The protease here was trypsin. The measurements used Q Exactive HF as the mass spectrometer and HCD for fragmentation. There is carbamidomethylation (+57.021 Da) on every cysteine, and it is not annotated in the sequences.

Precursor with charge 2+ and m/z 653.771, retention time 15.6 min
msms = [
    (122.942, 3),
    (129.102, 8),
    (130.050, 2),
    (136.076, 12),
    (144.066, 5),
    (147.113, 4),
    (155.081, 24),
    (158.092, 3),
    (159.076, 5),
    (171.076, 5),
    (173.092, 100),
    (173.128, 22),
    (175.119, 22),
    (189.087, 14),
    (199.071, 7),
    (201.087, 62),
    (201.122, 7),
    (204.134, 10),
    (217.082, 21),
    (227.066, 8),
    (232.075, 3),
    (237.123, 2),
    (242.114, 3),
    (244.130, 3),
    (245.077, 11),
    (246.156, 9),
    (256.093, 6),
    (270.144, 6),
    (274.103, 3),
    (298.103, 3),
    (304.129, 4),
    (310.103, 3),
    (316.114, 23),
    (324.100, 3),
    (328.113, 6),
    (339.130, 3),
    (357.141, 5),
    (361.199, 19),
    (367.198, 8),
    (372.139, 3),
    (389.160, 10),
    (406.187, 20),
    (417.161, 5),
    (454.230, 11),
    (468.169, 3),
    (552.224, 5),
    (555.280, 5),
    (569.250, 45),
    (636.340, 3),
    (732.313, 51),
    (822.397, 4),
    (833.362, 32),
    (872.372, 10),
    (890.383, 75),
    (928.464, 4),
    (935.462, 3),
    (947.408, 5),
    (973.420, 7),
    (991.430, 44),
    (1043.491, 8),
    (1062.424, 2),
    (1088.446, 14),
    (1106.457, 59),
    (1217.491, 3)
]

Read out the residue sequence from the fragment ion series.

Since the precursor at m/z 653.771 has charge 2+, its neutral mass is 1305.527 Da.

The y-ion series, read from the C-terminus, with a start of 19.018 (water plus a proton):
y1 175.119: +156.101 = R
y2 246.156: +71.037 = A
y3 406.187: +160.031 = C(+57.02)
y4 569.250: +163.063 = Y
y5 732.313: +163.063 = Y
y6 833.362: +101.049 = T
y7 890.383: +57.021 = G
y8 991.430: +101.047 = T
y9 1106.457: +115.027 = D
Gap between the last y ion and the whole peptide (MH+): 200.08 = a mass that would fit A + E

b-ion series, N-terminus onward, starting at 1.007 (a proton):
b2 201.087: +200.080 = a mass that would fit A + E
b3 316.114: +115.027 = D
b4 417.161: +101.047 = T

Together the steps give {200.080}DTGTYYCAR, with each open stretch written as its mass.

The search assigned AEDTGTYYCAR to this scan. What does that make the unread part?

- AE: calculated 200.080, observed 200.080
The peptide's calculated mass is 1305.530 Da.

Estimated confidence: high, 99%
Labelled peaks: 136.076 = immonium Y, 158.092 = y1-NH3, 159.076 = internal-TG, 173.092 = a2, 175.119 = y1, 189.087 = internal-DT-CO, 199.071 = internal-DT-H2O, 201.087 = b2, 217.082 = internal-DT, 227.066 = internal-ED-H2O, 232.075 = internal-CA, 245.077 = internal-ED, 246.156 = y2, 256.093 = internal-DTG-H2O, 274.103 = internal-DTG, 298.103 = b3-H2O, 316.114 = b3, 324.100 = internal-YC, 389.160 = y3-NH3, 406.187 = y3, 417.161 = b4, 552.224 = y4-NH3, 569.250 = y4, 732.313 = y5, 833.362 = y6, 872.372 = y7-H2O, 890.383 = y7, 973.420 = y8-H2O, 991.430 = y8, 1088.446 = y9-H2O, 1106.457 = y9, 1217.491 = y10-H2O